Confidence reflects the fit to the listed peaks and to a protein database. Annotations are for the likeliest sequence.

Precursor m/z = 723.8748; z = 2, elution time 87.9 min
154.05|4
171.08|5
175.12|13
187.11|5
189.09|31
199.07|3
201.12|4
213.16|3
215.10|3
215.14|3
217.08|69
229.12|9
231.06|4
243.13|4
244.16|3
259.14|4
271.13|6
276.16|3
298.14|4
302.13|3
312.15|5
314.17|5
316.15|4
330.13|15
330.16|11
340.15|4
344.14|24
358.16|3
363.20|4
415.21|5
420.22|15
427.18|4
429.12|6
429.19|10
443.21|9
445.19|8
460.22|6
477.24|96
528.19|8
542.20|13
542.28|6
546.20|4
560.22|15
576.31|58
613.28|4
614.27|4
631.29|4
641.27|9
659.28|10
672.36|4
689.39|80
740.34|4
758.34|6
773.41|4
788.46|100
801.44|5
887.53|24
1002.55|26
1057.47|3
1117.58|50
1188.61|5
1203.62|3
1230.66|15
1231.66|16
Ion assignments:
ion	m/z
y1	175.12
y2	276.16
y3	363.20
y4	420.22
y5	477.24
y6	576.31
y7	689.39
y8	788.46
y9	887.53
y10	1002.55
y11	1117.58
y12	1230.66
b2	217.08
b3	330.16
b4	445.19
b5	560.22
b6	659.28
y2-NH3	259.14
y7-NH3	672.36
b2-H2O	199.07
b3-H2O	312.15
b4-H2O	427.18
b5-H2O	542.20
b6-H2O	641.27
b7-H2O	740.34
a2	189.09
a6	631.29
internal-DV-CO	187.11
internal-ID-CO	201.12
internal-VL	213.16
internal-DV	215.10
internal-EI-CO	215.14
internal-ID	229.12
internal-DD	231.06
internal-EI	243.13
internal-DVV	314.17
internal-DDV	330.13
internal-EID-H2O	340.15
internal-IDD	344.14
internal-EID	358.16
internal-DDVV	429.19
internal-IDDV	443.21
y12 13C	1231.66
Potential peptides:
- SEIDDVVLVGGSTR, strong
Mods: none
Formula: C60H103N17O24
Precursor error: -0.8 ppm
Bonds covered: 12 of 13
Precursor neutral mass: 1445.735 Da
Residues the ladder does not order: S1-E2

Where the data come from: The proteins had been digested by trypsin. MS instrument: Q Exactive.